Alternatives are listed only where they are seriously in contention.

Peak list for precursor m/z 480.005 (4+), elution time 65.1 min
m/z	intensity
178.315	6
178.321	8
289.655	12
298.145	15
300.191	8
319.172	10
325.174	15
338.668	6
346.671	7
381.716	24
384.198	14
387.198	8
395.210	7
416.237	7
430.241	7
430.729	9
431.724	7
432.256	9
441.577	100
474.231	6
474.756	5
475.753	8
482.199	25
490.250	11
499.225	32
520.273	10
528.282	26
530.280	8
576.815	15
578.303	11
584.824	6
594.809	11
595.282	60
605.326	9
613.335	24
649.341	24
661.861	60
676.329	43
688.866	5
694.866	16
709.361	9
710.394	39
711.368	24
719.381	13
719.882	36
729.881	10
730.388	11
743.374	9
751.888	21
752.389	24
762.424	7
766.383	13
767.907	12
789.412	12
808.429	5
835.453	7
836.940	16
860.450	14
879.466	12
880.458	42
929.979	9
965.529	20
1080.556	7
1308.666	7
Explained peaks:
mz,ion
319.172,y3 +GSR
432.256,y4 +I
528.282,y10++
584.824,y11++ +I
613.335,y12++ +G
661.861,y13++ +P
441.577,y13+++
416.237,z4
530.280,z5 +N
520.273,z10++
576.815,z11++ +I
605.326,z12++ +G
710.394,z14++ +LP
767.907,z15++ +D
482.199,b5
595.282,b6 +L
298.145,b6++
346.671,b7++ +P
431.724,b9++ +GI
743.374,b15++
384.198,c4
499.225,c5 +D
709.361,c7 +LP
766.383,c8 +G
879.466,c9 +I
594.809,c12++ +TAH
694.866,c14++ +LS
751.888,c15++ +N
808.429,c16++ +I
836.940,c17++ +G
880.458,c18++ +S
752.389,c15++ iso1
Proposed peptide: HAGTDLPGITAHLSNIGSR, high
Theoretical neutral mass: 1915.9864 Da
Intensity explained: 63%
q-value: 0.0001
Precursor neutral mass: 1915.991 Da
Order not fixed by the main ion series: H1-T4, T10-H12, L13-S14

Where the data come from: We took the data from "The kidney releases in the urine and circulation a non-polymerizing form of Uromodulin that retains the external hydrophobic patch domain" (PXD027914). Recorded for this sample: organism: Homo sapiens; method: Orbitrap Fusion Lumos, trypsin digest, EThcD. Cleaved with trypsin. Frag. method: EThcD.